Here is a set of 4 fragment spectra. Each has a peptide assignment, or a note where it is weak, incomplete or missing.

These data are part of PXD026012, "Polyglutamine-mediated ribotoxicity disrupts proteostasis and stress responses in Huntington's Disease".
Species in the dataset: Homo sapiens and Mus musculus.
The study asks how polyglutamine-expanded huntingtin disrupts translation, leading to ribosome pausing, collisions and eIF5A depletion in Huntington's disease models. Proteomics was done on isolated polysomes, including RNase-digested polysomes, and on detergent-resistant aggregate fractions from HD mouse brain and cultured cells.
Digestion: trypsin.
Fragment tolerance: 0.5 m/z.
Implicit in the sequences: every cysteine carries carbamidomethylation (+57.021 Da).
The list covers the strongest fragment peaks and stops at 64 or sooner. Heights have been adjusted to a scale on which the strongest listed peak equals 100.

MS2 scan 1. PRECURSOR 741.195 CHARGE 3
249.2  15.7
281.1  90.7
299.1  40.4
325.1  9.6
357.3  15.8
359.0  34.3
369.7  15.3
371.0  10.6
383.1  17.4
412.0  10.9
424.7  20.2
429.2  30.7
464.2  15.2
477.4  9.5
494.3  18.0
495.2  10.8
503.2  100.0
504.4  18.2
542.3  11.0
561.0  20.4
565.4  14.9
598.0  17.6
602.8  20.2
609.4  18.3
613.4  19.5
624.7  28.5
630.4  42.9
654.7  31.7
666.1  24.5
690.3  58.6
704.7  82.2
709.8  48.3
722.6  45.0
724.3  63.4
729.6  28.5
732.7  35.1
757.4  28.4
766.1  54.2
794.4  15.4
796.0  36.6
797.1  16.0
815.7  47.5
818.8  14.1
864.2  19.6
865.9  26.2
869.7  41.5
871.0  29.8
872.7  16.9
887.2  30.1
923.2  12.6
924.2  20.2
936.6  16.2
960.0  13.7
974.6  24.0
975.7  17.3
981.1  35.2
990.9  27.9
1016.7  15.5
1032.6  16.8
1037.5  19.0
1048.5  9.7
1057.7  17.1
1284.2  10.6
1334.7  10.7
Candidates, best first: no confident match

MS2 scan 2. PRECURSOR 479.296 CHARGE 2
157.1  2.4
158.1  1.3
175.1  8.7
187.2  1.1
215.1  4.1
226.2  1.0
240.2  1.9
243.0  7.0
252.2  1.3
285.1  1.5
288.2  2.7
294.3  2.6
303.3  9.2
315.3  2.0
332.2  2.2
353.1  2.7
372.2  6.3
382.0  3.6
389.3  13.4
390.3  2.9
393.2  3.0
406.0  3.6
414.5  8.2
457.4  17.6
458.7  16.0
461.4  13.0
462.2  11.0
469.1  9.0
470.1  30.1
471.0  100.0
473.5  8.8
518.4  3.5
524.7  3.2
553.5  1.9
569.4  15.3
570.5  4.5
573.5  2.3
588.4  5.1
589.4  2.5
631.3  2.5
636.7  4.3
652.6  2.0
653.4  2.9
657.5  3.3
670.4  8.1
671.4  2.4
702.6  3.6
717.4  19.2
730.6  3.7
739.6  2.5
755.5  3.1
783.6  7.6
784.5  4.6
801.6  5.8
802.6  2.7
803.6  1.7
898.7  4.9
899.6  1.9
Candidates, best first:
1. RAVLETIR - very strong
Order not shown by the fragments: V3-L4
Peak assignments: y1-H2O 157.1, y1 175.1, y2 288.2, y3-NH3 372.2, y3 389.3, y3 isotope 390.3, precursor-H2O 2+ 470.1, y4 518.4, b5 569.4, b5 isotope 570.5, b6-NH3 653.4, b6 670.4, b6 isotope 671.4, y6 730.6, a7 755.5, y7 801.6, y7 isotope 802.6

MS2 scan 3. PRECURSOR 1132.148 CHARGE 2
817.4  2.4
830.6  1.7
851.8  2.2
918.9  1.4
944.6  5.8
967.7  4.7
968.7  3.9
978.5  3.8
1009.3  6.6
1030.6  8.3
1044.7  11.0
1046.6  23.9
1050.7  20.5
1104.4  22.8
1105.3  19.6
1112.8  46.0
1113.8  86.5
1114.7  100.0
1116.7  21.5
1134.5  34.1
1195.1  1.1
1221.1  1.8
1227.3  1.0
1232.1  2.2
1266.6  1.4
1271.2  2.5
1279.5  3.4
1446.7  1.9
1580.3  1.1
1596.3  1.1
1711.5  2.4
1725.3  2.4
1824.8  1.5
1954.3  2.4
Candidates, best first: no confident match

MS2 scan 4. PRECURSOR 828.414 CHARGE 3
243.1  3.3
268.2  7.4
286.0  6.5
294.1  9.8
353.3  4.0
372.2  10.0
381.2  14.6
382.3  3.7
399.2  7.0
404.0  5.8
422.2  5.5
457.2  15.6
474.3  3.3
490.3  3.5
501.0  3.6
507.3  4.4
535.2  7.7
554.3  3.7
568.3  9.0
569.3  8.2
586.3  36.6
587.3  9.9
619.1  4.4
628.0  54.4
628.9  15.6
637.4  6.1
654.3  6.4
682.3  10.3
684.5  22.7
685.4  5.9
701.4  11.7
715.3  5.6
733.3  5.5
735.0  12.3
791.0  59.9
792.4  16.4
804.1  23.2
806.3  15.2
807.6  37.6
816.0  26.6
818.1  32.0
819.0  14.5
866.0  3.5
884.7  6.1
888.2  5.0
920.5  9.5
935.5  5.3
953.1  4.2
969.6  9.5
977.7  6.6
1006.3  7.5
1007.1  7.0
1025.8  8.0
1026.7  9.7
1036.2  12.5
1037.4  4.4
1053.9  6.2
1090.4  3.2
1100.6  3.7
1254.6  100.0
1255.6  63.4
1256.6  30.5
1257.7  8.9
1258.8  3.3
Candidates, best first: not identified